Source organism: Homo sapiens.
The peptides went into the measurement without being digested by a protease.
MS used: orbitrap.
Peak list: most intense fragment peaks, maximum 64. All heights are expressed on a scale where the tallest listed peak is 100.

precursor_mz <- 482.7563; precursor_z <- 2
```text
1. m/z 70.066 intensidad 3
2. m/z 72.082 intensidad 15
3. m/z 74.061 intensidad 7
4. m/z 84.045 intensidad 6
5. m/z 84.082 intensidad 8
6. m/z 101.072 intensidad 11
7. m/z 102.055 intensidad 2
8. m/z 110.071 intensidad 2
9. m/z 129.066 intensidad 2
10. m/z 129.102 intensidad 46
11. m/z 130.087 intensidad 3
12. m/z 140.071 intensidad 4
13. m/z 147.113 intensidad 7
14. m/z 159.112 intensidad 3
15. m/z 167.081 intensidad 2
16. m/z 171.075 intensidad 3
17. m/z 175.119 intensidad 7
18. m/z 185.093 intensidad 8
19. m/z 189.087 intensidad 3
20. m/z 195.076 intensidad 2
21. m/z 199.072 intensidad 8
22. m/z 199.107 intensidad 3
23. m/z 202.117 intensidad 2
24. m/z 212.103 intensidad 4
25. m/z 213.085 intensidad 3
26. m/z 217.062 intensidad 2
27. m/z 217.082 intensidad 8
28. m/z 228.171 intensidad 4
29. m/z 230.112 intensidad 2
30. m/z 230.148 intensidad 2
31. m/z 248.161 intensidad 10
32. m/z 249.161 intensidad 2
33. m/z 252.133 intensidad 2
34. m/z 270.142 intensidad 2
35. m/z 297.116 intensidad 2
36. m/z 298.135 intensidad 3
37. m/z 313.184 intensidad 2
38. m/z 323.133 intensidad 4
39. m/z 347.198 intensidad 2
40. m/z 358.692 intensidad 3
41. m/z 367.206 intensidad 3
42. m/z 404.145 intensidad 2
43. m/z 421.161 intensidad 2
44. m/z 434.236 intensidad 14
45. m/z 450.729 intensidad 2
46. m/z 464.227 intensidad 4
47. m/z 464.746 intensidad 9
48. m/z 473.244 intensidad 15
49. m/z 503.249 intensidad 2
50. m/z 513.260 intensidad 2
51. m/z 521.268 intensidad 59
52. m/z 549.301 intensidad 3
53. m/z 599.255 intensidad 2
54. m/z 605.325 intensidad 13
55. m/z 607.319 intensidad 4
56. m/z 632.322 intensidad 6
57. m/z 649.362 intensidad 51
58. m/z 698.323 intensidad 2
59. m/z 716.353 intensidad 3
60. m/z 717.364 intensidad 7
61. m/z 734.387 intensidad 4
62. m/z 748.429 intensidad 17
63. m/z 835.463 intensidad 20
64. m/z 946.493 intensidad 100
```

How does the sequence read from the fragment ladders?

Neutral precursor mass: 963.498 Da, from m/z 482.7563 at charge 2+.

y-ion ladder, read starting at the C-terminus, from H2O plus a proton (19.018):
y1 175.119: +156.101 = R
y 434.236: +259.117 = perhaps C + R, or K + M, or M + Q (order unknown)
y 521.268: +87.032 = S
y 649.362: +128.094 = K
y 748.429: +99.067 = V
y 835.463: +87.034 = S
From: last y ion; to: whole peptide (MH+); difference: 129.04 = E

What the steps support is ESVKS{259.117}R; they leave the rest open.

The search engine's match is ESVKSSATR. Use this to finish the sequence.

259.117 Da is SAT, whose residues add up to 259.117.
Peptide mass: 963.499 Da (calculated).

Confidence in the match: 99%
Annotated peaks: {"72.082": "Imm-V", "74.061": "Imm-T", "84.045": "Imm-E-H2O", "84.082": "Imm-K-NH3", "102.055": "a1", "175.119": "y1", "189.087": "a2", "199.072": "b2-H2O", "217.082": "b2", "252.133": "y5-H2O 2+", "434.236": "y4", "521.268": "y5", "649.362": "y6", "748.429": "y7", "835.463": "y8"}